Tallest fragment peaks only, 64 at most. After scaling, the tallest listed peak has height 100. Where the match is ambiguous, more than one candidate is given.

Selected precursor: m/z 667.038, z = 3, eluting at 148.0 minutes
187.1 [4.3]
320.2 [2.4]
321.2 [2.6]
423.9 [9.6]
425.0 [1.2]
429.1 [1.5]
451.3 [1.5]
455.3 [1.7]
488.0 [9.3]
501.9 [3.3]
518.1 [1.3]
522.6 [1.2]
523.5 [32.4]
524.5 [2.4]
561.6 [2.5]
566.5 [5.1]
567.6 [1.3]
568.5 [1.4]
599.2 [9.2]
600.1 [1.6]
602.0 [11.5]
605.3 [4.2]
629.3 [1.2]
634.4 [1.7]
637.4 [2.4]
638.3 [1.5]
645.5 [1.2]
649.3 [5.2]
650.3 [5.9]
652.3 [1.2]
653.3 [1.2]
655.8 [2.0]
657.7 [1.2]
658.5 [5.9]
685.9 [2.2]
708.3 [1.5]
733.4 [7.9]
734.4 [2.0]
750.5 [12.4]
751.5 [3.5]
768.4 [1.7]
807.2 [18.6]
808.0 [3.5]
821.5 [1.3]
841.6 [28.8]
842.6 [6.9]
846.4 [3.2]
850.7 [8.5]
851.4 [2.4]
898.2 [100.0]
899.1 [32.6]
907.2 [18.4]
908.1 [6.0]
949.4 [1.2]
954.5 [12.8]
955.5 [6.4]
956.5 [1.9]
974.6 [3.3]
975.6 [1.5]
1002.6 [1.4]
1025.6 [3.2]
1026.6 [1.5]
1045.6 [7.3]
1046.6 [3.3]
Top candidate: [+304.2071]-LEGELQAPDLELSLPA, fairly confident, 90%
Explained intensity: 65%
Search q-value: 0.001
From protein: Neuroblast differentiation-associated protein AHNAK (AHNAK, Q09666)
Position in protein: 5113-5128
Taxon: Homo sapiens
Observed mass: 1998.092 Da
Order not shown by the fragments: L1-E4, P8-L10, P15-A16
Ions assigned: 187.1 is y2, 423.9 is b5++, 488.0 is b6++, 523.5 is b7++, 685.9 is b10++, 733.4 is b4, 734.4 is b4 M+1, 750.5 is b11++, 807.2 is b12++, 841.6 is b13-H2O++, 846.4 is b5, 850.7 is b13++, 898.2 is b14-H2O++, 907.2 is b14++, 954.5 is y9, 974.6 is b6, 975.6 is b6 M+1, 1025.6 is y10, 1026.6 is y10 M+1, 1045.6 is b7, 1046.6 is b7 M+1

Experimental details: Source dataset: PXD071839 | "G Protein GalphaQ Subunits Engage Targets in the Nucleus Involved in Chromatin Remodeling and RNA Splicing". Sample species: Homo sapiens. Experimental condition: strain: HEK293A; material: cells; extract: streptavidin pulldown of biotinylated proteins; multiplexed conditions: Galphaq(Q209L)-TurboID, Galphaq(wild type)-TurboID, TurboID-CaaX control. The protease here was trypsin. Note that the data were acquired on Orbitrap Fusion with CID fragmentation. MS2 resolution: low (0.5 m/z tolerance).